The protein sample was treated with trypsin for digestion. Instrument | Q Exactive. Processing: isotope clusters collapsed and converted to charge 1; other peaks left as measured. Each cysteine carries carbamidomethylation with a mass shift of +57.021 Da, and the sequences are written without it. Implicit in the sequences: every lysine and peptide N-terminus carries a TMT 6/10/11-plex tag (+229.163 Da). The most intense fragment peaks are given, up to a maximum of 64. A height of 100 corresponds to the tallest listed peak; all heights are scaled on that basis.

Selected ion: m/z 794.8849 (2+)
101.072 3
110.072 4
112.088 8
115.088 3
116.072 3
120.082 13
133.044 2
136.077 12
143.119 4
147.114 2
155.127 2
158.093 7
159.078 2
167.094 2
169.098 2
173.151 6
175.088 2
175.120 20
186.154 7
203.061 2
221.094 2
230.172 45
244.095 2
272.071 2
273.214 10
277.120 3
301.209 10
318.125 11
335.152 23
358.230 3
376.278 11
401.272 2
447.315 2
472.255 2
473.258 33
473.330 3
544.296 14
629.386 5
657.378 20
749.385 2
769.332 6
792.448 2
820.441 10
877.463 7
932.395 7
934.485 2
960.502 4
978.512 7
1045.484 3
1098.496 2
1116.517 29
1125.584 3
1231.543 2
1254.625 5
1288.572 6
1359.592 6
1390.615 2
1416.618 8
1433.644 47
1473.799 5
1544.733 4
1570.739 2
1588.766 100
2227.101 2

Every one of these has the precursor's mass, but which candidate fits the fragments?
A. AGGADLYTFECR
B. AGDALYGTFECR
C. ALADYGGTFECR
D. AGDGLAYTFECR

Option B.

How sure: 99%
Interpreted peaks:
175.12,y1
335.15,y2
769.33,y6
932.40,y7
1045.48,y8
1116.52,y9
1231.54,y10
1288.57,y11
301.21,b1
358.23,b2
473.26,b3
544.30,b4
657.38,b5
820.44,b6
877.46,b7
978.51,b8
1125.58,b9
1254.63,b10
158.09,y1-NH3
318.13,y2-NH3
1098.50,y9-H2O
960.50,b8-H2O
273.21,a1
629.39,a5
792.45,a6
1588.77,precursor
159.08,internal GT
221.09,internal YG
244.10,internal GDA
277.12,internal FE
112.09,R-NH3 immonium
120.08,F immonium
133.04,C(cam) immonium
136.08,Y immonium
230.17,whole tag